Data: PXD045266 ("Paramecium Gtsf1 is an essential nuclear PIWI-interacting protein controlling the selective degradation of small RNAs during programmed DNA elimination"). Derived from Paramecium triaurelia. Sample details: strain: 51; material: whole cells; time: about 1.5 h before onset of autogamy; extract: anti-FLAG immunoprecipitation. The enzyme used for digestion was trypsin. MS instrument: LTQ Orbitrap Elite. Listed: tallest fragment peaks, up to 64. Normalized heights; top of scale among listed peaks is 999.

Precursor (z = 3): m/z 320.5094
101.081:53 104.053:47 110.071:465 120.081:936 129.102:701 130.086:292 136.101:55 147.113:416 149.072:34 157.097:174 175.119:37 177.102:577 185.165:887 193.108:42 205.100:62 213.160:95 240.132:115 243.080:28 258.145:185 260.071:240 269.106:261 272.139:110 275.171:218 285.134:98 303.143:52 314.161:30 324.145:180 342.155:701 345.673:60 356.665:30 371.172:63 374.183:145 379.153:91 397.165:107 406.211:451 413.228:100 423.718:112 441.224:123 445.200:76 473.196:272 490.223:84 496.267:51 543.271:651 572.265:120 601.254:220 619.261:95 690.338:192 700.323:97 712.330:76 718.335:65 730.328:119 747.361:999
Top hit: IVGFHMQK
P(correct): 0.99
Mods: none | Molecular formula: C44H70N12O10S | Monoisotopic mass: 958.5059 Da | Matched intensity: 77% | Bonds covered: 7 of 7 | Precursor neutral mass: 958.506 Da | Order taken from the database: none
What each peak is: 747.361: y6 | 120.081: Imm-F | 185.165: a2 | 342.155: int. GFH | 129.102: y1-18 | 543.271: y4 | 110.071: Imm-H | 406.211: y3 | 147.113: y1 | 130.086: y1-17 | 473.196: int. GFHM | 269.106: int. HM | 275.171: y2 | 690.338: y5 | 258.145: y2-17 | 157.097: int. VG | 374.183: y6(2+) | 441.224: int. VGFH | 730.328: y6-17 | 423.718: y7(2+) | 272.139: y4(2+) | 397.165: int. HMQ | 285.134: int. FH | 213.160: b2 | 345.673: y5(2+) | 104.053: Imm-M